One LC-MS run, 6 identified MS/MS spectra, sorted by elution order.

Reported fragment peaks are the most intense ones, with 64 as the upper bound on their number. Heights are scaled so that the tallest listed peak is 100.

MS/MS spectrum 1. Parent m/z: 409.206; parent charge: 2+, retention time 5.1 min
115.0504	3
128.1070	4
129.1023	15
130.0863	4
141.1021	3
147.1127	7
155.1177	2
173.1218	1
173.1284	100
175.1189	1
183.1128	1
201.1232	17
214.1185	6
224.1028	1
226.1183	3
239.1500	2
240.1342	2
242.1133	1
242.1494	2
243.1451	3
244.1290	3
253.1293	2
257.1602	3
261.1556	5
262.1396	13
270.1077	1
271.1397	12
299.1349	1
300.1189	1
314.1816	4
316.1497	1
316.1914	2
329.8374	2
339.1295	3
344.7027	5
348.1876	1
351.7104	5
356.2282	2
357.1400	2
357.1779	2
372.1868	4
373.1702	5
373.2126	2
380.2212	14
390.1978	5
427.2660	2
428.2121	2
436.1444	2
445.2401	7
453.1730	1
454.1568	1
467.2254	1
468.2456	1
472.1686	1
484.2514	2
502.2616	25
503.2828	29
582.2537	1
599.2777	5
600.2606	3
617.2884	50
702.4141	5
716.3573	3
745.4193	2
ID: TVDGPSNK [99%]
Residues the ladder does not order: none
Peak annotations: 173.1284 (a2), 617.2884 (y6), 502.2616 (y5), 201.1232 (b2), 129.1023 (y1-H2O), 445.2401 (y4), 147.1127 (y1), 214.1185 (y4-H2O++), 261.1556 (y2), 373.1702 (b4), 599.2777 (y6-H2O), 130.0863 (y1-NH3), 244.1290 (y2-NH3), 716.3573 (y7), 243.1451 (y2-H2O), 600.2606 (y6-NH3), 428.2121 (y4-NH3), 357.1400 (DGPS internal), 484.2514 (y5-H2O), 183.1128 (b2-H2O), 316.1497 (b3), 348.1876 (y3), 270.1077 (DGP internal), 299.1349 (PSN internal), 224.1028 (GPS-H2O internal), 242.1133 (GPS internal)

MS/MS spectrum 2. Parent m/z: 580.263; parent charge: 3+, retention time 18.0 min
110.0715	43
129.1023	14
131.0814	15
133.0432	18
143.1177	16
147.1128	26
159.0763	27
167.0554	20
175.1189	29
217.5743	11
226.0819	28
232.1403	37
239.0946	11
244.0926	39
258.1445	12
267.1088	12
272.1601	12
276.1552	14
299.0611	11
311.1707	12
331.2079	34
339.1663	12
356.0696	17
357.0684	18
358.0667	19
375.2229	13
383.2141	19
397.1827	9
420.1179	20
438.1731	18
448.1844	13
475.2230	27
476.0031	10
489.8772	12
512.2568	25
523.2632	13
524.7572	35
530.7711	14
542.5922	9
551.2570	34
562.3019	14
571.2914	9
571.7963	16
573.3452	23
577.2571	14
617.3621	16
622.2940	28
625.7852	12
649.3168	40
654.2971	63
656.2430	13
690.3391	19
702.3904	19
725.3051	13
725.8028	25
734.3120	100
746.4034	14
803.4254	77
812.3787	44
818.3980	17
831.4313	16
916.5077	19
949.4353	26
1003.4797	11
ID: TGIC(+57.02)GSDVHYHEHAR [99%]
Residues the ladder does not order: T1-G2, S6-D7, H13-A14
Peak annotations: 734.3120 (y12++), 654.2971 (y11++), 812.3787 (y6), 110.0715 (immonium H), 649.3168 (y5), 524.7572 (y8++), 175.1189 (y1), 159.0763 (b2), 475.2230 (y7++), 949.4353 (y7), 725.8028 (y12-NH3++), 512.2568 (y4), 420.1179 (C(+57.02)GSD internal), 383.2141 (y3), 133.0432 (immonium C(cam)), 131.0814 (a2), 725.3051 (y12-H2O++), 489.8772 (y12+++), 272.1601 (b3), 625.7852 (y10++)

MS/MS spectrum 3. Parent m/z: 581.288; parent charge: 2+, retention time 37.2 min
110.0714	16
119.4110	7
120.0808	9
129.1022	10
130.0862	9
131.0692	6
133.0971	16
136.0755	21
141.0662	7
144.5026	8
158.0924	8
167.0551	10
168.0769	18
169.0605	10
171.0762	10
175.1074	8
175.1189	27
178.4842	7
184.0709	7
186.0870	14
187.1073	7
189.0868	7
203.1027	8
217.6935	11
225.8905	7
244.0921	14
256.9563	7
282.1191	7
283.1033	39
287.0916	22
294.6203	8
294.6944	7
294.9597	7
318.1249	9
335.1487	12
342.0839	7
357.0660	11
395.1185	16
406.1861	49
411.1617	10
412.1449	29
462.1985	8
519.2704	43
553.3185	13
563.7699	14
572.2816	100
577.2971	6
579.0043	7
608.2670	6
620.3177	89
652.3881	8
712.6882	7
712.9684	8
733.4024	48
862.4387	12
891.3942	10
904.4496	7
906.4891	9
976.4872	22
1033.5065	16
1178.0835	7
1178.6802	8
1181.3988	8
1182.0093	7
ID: QGNELTIAC(+57.02)R [99%]
Residues the ladder does not order: none
Peak annotations: 572.2816 (precursor-H2O++), 620.3177 (y5), 406.1861 (y3), 733.4024 (y6), 519.2704 (y4), 283.1033 (b3-NH3), 412.1449 (b4-NH3), 175.1189 (y1), 976.4872 (y8), 168.0769 (b2-H2O), 1033.5065 (y9), 244.0921 (NE internal), 186.0870 (b2), 862.4387 (y7), 335.1487 (y2), 411.1617 (b4-H2O), 169.0605 (b2-NH3), 318.1249 (y2-NH3), 158.0924 (a2), 282.1191 (b3-H2O)

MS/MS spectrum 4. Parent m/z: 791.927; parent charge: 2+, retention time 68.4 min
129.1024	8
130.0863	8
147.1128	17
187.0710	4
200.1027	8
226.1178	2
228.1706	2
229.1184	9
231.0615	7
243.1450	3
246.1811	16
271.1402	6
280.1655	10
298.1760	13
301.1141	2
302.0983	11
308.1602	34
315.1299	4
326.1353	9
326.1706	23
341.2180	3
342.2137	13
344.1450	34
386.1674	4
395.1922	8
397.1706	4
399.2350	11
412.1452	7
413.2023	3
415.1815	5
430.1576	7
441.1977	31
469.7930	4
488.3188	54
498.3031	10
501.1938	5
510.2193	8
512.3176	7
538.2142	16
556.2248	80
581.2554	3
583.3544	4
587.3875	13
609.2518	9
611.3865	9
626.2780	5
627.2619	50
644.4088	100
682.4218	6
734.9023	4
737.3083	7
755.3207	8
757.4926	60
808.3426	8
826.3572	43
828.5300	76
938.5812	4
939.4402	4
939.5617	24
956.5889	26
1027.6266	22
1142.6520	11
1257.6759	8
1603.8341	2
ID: (-17.03)-QTIDDAQALGVK(+114.04)VK [99%]
Residues the ladder does not order: Q1-I3
Peak annotations: 644.4088 (y5), 556.2248 (b5), 828.5300 (y7), 757.4926 (y6), 488.3188 (y3), 627.2619 (b6), 826.3572 (b8), 308.1602 (b3-H2O), 344.1450 (IDD internal), 441.1977 (b4), 956.5889 (y8), 939.5617 (y8-NH3), 326.1706 (b3), 1027.6266 (y9), 147.1128 (y1), 538.2142 (b5-H2O), 246.1811 (y2), 342.2137 (VK(+114.04) internal), 587.3875 (y4), 298.1760 (a3), 302.0983 (DDA internal), 399.2350 (GVK(+114.04) internal), 1142.6520 (y10), 498.3031 (GVK(+114.04)V internal), 229.1184 (ID internal), 609.2518 (b6-H2O), 200.1027 (AQ internal), 1257.6759 (y11), 130.0863 (y1-NH3), 755.3207 (b7), 808.3426 (b8-H2O), 129.1024 (y1-H2O), 430.1576 (DDAQ internal), 231.0615 (DD internal), 512.3176 (LGVK(+114.04) internal), 737.3083 (b7-H2O), 271.1402 (AQA internal), 415.1815 (IDDA internal), 315.1299 (DAQ internal), 386.1674 (DAQA internal), 187.0710 (DA internal), 939.4402 (b9), 413.2023 (a4), 341.2180 (ALGV internal), 228.1706 (y2-H2O)

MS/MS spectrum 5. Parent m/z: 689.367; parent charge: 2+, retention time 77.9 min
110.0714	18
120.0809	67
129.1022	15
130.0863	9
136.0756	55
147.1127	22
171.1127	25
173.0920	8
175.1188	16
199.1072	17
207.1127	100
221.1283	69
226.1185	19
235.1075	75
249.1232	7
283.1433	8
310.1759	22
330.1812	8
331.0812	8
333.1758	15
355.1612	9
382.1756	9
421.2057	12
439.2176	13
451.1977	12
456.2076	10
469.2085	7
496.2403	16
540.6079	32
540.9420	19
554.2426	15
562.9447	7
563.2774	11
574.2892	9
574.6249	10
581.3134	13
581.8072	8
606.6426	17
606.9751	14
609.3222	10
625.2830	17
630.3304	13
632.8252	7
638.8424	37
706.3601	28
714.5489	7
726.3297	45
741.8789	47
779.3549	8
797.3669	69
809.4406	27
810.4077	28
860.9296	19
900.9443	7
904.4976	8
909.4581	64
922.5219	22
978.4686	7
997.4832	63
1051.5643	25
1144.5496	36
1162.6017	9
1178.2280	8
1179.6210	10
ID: TPQELSLLYGEK [99%]
Residues the ladder does not order: S6-L7, G10-E11
Peak annotations: 136.0756 (immonium Y), 638.8424 (y11++), 809.4406 (y7), 171.1127 (a2), 1051.5643 (y9), 922.5219 (y8), 147.1127 (y1), 199.1072 (b2), 496.2403 (y4), 129.1022 (y1-H2O), 333.1758 (y3), 630.3304 (y11-NH3++), 581.3134 (y10-H2O++), 456.2076 (b4), 1179.6210 (y10), 609.3222 (y5), 355.1612 (PQE internal), 1162.6017 (y10-NH3), 130.0863 (y1-NH3), 581.8072 (y10-NH3++)
Likely co-fragmented peptide: AYFSLATADEYK, charge 2, m/z 689.83; its peaks: 235.1075 (b2), 310.1759 (y2), 382.1756 (b3), 439.2176 (y3), 469.2085 (b4), 554.2426 (y4), 625.2830 (y5), 726.3297 (y6), 797.3669 (y7), 997.4832 (y9), 1144.5496 (y10)

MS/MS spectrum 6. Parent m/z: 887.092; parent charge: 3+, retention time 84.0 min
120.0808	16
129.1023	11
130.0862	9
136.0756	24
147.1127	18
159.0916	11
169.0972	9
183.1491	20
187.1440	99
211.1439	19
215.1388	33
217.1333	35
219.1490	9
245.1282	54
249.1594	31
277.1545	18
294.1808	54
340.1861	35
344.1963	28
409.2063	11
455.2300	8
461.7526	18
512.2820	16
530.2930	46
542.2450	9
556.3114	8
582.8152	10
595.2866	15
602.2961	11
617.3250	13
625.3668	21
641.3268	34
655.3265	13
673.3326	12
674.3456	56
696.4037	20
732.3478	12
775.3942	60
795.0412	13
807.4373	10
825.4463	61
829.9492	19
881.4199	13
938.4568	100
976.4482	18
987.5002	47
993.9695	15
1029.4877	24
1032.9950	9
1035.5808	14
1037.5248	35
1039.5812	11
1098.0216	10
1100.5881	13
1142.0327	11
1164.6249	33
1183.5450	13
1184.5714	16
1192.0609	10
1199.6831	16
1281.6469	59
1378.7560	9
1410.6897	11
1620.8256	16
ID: YLTSHATSWRPGTDSGYAIWDFK [90%]
Residues the ladder does not order: Y1-L2, T3-S4, T7-A18
Peak annotations: 294.1808 (y2), 249.1594 (a2), 136.0756 (immonium Y), 1029.4877 (y18++), 976.4482 (b18++), 147.1127 (y1), 277.1545 (b2), 120.0808 (immonium F), 595.2866 (y4), 993.9695 (y17++), 881.4199 (precursor-NH3+++), 1183.5450 (b21++), 795.0412 (y21+++), 673.3326 (b6), 602.2961 (b5), 159.0916 (immonium W), 409.2063 (y3), 129.1023 (y1-H2O), 1192.0609 (y21++), 1098.0216 (y19++), 1032.9950 (b19++), 130.0862 (y1-NH3)

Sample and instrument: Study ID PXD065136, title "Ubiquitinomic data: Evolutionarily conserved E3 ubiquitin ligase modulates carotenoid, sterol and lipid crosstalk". The sample is from Phaffia rhodozyma. Sample details: strain: CBS 6938; material: cells; time: 12 h culture; extract: K-ε-GG ubiquitin remnant peptide enrichment. Protein digestion was performed with trypsin. Spectra were recorded on Q Exactive HF-X using HCD fragmentation.